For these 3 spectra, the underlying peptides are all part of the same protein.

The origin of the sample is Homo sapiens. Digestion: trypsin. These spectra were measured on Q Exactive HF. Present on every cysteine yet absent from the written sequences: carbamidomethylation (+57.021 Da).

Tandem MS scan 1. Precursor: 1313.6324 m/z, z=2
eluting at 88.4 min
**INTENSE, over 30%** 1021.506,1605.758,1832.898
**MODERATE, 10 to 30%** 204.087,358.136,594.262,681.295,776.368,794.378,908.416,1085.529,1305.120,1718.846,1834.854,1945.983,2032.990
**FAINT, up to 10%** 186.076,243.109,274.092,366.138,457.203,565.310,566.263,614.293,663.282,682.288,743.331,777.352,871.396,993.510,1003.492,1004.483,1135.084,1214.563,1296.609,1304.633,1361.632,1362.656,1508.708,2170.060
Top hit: NQDVHSINLPFFETLQEYFER (very high)
Fragment ions: 243.109 [b2], 358.136 [b3], 457.203 [b4], 594.262 [b5], 614.293 [y4], 663.282 [b6-H2O], 681.295 [b6], 743.331 [y5], 776.368 [b7-H2O], 777.352 [b7-NH3], 794.378 [b7], 871.396 [y6], 908.416 [b8], 993.510 [a9], 1003.492 [b9-H2O], 1004.483 [b9-NH3], 1021.506 [b9], 1085.529 [y8], 1135.084 [y18++], 1214.563 [y9], 1304.633 [parent-H2O++], 1305.120 [parent-NH3++], 1361.632 [y10], 1508.708 [y11], 1605.758 [y12], 1718.846 [y13], 1832.898 [y14], 1945.983 [y15], 2032.990 [y16], 2170.060 [y17]

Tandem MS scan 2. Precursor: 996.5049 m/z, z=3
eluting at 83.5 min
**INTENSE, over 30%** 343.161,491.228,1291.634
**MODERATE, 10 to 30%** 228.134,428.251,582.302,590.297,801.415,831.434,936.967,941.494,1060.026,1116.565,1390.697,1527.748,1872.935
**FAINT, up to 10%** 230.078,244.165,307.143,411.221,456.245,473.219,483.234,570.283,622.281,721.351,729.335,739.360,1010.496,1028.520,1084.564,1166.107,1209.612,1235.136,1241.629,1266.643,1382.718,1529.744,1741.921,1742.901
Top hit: LNDLNSVLVM[+15.9949]PTFHVPFTDLQVPSCK (very high)
Fragment ions: 228.134 [b2], 230.078 [internal-ND], 307.143 [y2], 343.161 [b3], 428.251 [a4], 456.245 [b4], 473.219 [y4-H2O], 483.234 [internal-PTFH], 491.228 [y4], 570.283 [b5], 582.302 [internal-PTFHV], 590.297 [y5], 739.360 [b7-NH3], 831.434 [y7], 936.967 [y16++], 1010.496 [y17++], 1060.026 [y18++], 1084.564 [y19-CH4SO++], 1116.565 [y19++], 1166.107 [y20++], 1209.612 [y21++], 1266.643 [y22++], 1291.634 [y11], 1390.697 [y12], 1527.748 [y13], 1872.935 [y16]

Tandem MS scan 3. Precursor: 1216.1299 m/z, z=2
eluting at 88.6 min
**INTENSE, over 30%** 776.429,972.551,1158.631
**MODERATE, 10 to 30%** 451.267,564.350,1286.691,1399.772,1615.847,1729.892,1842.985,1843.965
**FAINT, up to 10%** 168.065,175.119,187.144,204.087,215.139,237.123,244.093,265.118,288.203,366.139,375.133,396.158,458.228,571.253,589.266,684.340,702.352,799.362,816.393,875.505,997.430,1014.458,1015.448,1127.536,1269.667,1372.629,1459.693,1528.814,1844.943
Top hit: TIDQMLNSELQWPVPDIYLR (high)
Fragment ions: 175.119 [y1], 187.144 [a2], 215.139 [b2], 244.093 [internal-DQ], 288.203 [y2], 375.133 [internal-DQM], 451.267 [y3], 458.228 [b4], 564.350 [y4], 571.253 [b5-H2O], 589.266 [b5], 684.340 [b6-H2O], 702.352 [b6], 776.429 [y6], 799.362 [b7-NH3], 816.393 [b7], 875.505 [y7], 972.551 [y8], 1014.458 [b9-H2O], 1015.448 [b9-NH3], 1127.536 [b10-H2O], 1158.631 [y9], 1269.667 [y10-NH3], 1286.691 [y10], 1399.772 [y11], 1459.693 [b12], 1528.814 [y12], 1615.847 [y13], 1729.892 [y14], 1842.985 [y15]

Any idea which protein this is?
Apolipoprotein B-100 (APOB, P04114).